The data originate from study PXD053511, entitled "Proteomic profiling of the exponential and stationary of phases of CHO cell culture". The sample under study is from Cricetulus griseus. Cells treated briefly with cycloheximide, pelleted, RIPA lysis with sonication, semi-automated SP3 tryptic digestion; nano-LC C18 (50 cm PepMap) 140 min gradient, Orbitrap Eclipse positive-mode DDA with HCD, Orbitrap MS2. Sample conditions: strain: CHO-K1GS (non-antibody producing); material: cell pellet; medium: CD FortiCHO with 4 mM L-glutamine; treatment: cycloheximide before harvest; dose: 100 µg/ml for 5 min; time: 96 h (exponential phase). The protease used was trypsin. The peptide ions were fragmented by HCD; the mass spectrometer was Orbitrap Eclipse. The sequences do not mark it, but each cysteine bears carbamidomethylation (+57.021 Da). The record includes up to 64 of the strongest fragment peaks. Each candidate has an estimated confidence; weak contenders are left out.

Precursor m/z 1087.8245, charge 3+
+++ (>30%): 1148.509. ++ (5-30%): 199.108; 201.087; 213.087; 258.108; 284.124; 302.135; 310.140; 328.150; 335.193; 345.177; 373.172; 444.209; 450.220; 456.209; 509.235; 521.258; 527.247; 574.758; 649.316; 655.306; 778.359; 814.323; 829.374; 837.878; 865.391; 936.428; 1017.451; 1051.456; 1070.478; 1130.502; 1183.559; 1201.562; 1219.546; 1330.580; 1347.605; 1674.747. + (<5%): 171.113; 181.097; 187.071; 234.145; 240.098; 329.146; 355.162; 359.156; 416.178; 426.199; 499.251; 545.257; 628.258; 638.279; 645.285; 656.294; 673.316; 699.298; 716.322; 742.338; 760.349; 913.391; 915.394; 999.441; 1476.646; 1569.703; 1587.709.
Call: ATEAATQSQEALGEAEPTEQAPDASEQADTSK
Confidence: high
Competing matches: none
Monoisotopic mass: 3260.4440 Da | Error: +2.3 ppm | Observed mass: 3260.452 Da | Residues the ladder does not order: A1-E3, Q9-E10, A11-L12, G13-E16, P17-T18, S31-K32
Assignments:
* 234.15 = y2+
* 335.19 = y3+
* 450.22 = y4+
* 521.26 = y5+
* 649.32 = y6+
* 778.36 = y7+
* 865.39 = y8+
* 936.43 = y9+
* 1051.46 = y10+
* 1148.51 = y11+
* 574.76 = y11++
* 1219.55 = y12+
* 1347.61 = y13+
* 1476.65 = y14+
* 1674.75 = y16+
* 837.88 = y16++
* 302.14 = b3+
* 373.17 = b4+
* 444.21 = b5+
* 545.26 = b6+
* 673.32 = b7+
* 760.35 = b8+
* 1017.45 = b10+
* 1201.56 = b12+
* 1587.71 = b16+
* 1130.50 = y11-H2O+
* 1330.58 = y13-NH3+
* 284.12 = b3-H2O+
* 355.16 = b4-H2O+
* 426.20 = b5-H2O+
* 527.25 = b6-H2O+
* 655.31 = b7-H2O+
* 656.29 = b7-NH3+
* 742.34 = b8-H2O+
* 999.44 = b10-H2O+
* 1070.48 = b11-H2O+
* 1183.56 = b12-H2O+
* 1569.70 = b16-H2O+
* 345.18 = a4+
* 171.11 = internal LG
* 181.10 = internal PT-H2O
* 187.07 = internal GE
* 199.11 = internal PT
* 201.09 = internal EA
* 213.09 = internal PD
* 240.10 = internal QE-H2O
* 258.11 = internal QE
* 310.14 = internal EPT-H2O
* 328.15 = internal EPT
* 329.15 = internal QEA
* 359.16 = internal TEQ
* 416.18 = internal SQEA
* 456.21 = internal PTEQ
* 628.26 = internal PDASEQ